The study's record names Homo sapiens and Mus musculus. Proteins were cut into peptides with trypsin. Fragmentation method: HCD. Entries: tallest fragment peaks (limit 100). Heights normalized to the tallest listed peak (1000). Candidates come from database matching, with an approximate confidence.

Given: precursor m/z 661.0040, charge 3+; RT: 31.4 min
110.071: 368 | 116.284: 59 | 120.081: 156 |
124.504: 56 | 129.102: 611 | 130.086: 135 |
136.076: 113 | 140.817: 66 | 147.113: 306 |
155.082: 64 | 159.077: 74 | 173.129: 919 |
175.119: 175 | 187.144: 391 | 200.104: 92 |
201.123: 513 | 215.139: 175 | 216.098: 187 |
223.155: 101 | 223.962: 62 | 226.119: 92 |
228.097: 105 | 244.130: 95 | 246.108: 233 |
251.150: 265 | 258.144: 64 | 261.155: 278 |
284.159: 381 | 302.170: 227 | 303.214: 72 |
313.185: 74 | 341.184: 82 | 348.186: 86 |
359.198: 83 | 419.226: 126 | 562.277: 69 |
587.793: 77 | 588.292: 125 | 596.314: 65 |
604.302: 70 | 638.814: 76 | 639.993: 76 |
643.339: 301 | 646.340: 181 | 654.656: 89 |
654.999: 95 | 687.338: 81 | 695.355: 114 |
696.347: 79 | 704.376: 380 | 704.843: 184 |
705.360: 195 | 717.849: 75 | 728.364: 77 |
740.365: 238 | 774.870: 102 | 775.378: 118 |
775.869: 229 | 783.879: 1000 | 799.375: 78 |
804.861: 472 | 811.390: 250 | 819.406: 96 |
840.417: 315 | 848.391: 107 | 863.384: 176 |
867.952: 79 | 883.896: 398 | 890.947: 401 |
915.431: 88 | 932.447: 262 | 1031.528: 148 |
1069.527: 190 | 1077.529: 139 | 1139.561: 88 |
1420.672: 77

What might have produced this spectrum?
SLTISASGSTTRDPQAFNK [secure]

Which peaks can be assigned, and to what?
120.081 is imm(F), 129.102 is y1-H2O, 130.086 is y1-NH3, 147.113 is y1, 159.077 is int. SA, 173.129 is a2, 187.144 is int. LT-CO, 200.104 is int. QA, 201.123 is b2, 215.139 is int. LT, 216.098 is int. ASG, 226.119 is int. PQ, 228.097 is int. SAS-H2O, 244.130 is y2-NH3, 246.108 is int. SAS, 261.155 is y2, 284.159 is b3-H2O, 302.170 is b3, 654.999 is precursor-H2O+++, 687.338 is y6-NH3, 704.376 is y6, 704.843 is y13++, 740.365 is y14++, 774.870 is y15-H2O++, 775.378 is y15-H2O++ 13C, 783.879 is y15++, 819.406 is y7, 840.417 is y16++, 890.947 is y17++

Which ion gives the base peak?
The signal at m/z 783.879 is annotated y15++: the last 15 residues (SASGSTTRDPQAFNK), charge 2+.

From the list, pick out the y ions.
y1, y2, y6, y7, y13, y14, y15, y16 and y17.